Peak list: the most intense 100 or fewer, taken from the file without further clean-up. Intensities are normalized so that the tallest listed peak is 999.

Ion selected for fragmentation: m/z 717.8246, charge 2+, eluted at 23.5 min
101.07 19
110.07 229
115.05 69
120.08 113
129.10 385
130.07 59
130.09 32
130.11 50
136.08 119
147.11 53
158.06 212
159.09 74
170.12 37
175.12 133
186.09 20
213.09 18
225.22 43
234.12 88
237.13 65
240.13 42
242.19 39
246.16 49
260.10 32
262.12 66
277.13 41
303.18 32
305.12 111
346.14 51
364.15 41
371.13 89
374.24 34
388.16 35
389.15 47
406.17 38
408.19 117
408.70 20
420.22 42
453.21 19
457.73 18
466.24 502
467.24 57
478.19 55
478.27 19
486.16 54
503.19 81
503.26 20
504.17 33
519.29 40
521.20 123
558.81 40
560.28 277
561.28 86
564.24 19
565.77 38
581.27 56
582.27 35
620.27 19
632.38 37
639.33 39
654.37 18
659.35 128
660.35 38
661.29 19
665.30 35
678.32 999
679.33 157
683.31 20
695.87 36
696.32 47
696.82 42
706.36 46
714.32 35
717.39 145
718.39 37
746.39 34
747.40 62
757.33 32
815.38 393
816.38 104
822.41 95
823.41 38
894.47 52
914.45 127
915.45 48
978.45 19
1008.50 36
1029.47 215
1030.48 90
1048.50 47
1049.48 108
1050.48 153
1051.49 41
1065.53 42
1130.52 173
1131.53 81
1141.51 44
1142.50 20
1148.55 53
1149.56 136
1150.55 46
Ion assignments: 175.12 y1 +R, 246.16 y2 +A, 303.18 y3 +G, 466.24 y4 +Y, 581.27 y5 +D, 678.32 y6 +P, 815.38 y7 +H, 408.19 y7++, 914.45 y8 +V, 457.73 y8++, 1029.47 y9 +D, 1130.52 y10 +T, 565.77 y10++, 158.06 b1 +(+43.01)-N, 305.12 b2 +F, 406.17 b3 +T, 521.20 b4 +D, 620.27 b5 +V, 757.33 b6 +H, 564.24 y5-NH3, 661.29 y6-NH3, 388.16 b3-H2O, 389.15 b3-NH3, 503.19 b4-H2O, 504.17 b4-NH3, 277.13 a2, 213.09 internal PD, 237.13 internal VH, 346.14 internal FTD-H2O, 364.15 internal FTD, 453.21 internal TDVH, 110.07 Imm-H, 120.08 Imm-F, 136.08 Imm-Y, 408.70 y7++ isotope, 467.24 y4 isotope, 582.27 y5 isotope, 679.33 y6 isotope, 816.38 y7 isotope, 915.45 y8 isotope, 1030.48 y9 isotope, 1131.53 y10 isotope
Possible peptides:
1. (+43.01)-NFTDVHPDYGAR | 90%
Mods: carbamylation on the N-terminus | Calculated mass: 1433.6324 Da | Backbone bonds with an ion: 11 of 11 | Precursor neutral mass: 1433.635 Da | Residues the ladder does not order: none

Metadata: The sample material stems from Mus musculus. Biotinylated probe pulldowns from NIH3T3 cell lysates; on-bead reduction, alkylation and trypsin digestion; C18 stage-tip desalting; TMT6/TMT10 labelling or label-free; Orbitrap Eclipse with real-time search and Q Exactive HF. Proteins were cut into peptides with trypsin. How were the ions fragmented? By HCD.